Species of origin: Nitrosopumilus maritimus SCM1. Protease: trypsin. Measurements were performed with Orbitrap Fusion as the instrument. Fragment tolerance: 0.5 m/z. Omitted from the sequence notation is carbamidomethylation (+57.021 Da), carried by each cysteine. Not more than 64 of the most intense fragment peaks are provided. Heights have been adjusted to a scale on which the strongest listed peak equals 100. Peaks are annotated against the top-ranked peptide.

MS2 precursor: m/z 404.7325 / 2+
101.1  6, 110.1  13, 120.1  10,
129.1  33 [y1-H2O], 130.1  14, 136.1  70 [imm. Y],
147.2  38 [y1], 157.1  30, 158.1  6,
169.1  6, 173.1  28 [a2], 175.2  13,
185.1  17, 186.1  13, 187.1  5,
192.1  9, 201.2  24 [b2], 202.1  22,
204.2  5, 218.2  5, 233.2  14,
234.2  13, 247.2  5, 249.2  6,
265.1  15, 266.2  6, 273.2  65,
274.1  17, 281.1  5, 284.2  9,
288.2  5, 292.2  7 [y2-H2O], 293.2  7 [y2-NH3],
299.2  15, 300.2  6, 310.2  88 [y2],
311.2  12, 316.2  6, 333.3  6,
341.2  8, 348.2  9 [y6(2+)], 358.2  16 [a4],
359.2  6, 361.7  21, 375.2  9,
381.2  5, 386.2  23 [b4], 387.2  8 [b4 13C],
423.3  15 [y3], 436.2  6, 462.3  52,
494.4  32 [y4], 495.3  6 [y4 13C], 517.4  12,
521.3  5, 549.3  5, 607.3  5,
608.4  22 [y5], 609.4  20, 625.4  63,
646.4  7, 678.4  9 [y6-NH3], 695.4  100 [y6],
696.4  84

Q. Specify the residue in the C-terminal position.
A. Lysine, written K.

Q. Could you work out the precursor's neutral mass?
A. By the relation M = (m/z − 1.00728) × 2, M is 807.450 Da.

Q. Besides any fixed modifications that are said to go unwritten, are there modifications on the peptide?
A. No reportable modification.

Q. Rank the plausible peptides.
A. ISNAIYK, probability 99%

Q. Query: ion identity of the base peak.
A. Assignment for m/z 695.4: y6, i.e. the last 6 residues (SNAIYK), charge 1+.

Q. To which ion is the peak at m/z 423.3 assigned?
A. The signal at m/z 423.3 corresponds to y3, namely the last 3 residues (IYK), charge 1+.

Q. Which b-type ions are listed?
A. b2 and b4.